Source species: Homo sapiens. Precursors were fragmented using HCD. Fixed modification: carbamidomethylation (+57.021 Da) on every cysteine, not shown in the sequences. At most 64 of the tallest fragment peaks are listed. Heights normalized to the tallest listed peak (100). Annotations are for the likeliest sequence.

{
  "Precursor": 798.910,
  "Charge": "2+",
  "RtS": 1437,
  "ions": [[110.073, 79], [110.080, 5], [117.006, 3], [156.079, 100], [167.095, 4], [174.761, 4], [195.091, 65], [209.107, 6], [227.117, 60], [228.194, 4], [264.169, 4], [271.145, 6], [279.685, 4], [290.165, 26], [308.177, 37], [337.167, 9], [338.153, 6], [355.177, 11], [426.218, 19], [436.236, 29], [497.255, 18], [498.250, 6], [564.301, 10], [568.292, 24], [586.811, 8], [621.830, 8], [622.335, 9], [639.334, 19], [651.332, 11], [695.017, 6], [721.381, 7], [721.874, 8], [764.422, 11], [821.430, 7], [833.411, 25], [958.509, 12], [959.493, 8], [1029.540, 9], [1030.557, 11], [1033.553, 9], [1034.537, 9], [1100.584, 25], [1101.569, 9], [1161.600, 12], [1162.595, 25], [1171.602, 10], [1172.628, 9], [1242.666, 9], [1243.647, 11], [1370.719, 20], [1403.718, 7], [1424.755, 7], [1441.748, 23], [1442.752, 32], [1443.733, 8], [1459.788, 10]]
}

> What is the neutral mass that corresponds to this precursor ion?
1595.805 Da, which is the difference m/z − 1.00728 multiplied by 2.

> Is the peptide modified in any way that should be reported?
No, there is none to report.

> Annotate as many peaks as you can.
156.079: y1
227.117: y2
355.177: y3
426.218: y4
497.255: y5
568.292: y6
639.334: y7
833.411: y9
1161.600: y13
195.091: b2
308.177: b3
436.236: b4
564.301: b6
651.332: b7
764.422: b8
821.430: b9
958.509: b10
1029.540: b11
1100.584: b12
1171.602: b13
1242.666: b14
621.830: b14(2+)
1370.719: b15
1441.748: b16
721.381: b16(2+)
209.107: y2-H2O
337.167: y3-H2O
338.153: y3-NH3
721.874: y16-NH3(2+)
290.165: b3-H2O
167.095: a2
271.145: AAQ internal
110.073: Imm-H
622.335: b14(2+) M+1
1442.752: b16 M+1

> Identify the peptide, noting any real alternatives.
HGLQGASLGHAAAAQAH
Reliability: very high, 99%
Competing matches: none